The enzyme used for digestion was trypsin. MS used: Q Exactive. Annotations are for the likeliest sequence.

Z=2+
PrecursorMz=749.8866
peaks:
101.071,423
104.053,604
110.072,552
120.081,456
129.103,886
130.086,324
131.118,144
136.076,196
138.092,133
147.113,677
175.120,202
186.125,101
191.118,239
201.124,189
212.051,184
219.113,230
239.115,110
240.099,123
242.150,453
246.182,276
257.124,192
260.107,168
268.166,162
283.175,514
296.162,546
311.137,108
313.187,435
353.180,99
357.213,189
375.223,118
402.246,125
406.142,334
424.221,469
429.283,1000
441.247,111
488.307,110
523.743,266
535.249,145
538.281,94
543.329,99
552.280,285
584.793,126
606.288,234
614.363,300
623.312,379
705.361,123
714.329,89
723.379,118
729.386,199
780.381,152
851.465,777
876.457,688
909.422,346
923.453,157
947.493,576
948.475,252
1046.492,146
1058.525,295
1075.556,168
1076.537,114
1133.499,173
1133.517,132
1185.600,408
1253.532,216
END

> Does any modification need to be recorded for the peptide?
Yes, this peptide carries cyclisation to pyroglutamate on the N-terminus.

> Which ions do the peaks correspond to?
imm Q at 101.071 | imm F at 120.081 | y1-H2O+ at 129.103 | y1-NH3+ at 130.086 | y1+ at 147.113 | internal GK at 186.125 | internal AF-CO at 191.118 | internal AF at 219.113 | internal LQ at 242.150 | internal QQ at 257.124 | a3+ at 268.166 | internal PGK at 283.175 | b3+ at 296.162 | internal ALQ at 313.187 | b4+ at 424.221 | y4+ at 429.283 | internal ALQQ at 441.247 | b5-NH3+ at 535.249 | y10++ at 538.281 | y5+ at 543.329 | b5+ at 552.280 | b6-NH3+ at 606.288 | y6+ at 614.363 | b6+ at 623.312 | y7+ at 729.386 | y8+ at 876.457 | y9+ at 947.493 | y10-NH3+ at 1058.525 | y10+ at 1075.556 | y11-H2O+ at 1185.600

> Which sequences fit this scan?
[Gln->pyro-Glu]-QALQQAFDANPGKK [confident]

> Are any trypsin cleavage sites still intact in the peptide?
The chain stayed uncut after K13, which makes 1.

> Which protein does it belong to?
Uncharacterized protein YqkB (yqkB, P54565), residues 11 to 24.

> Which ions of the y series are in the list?
y1, y4, y5, y6, y7, y8, y9 and y10.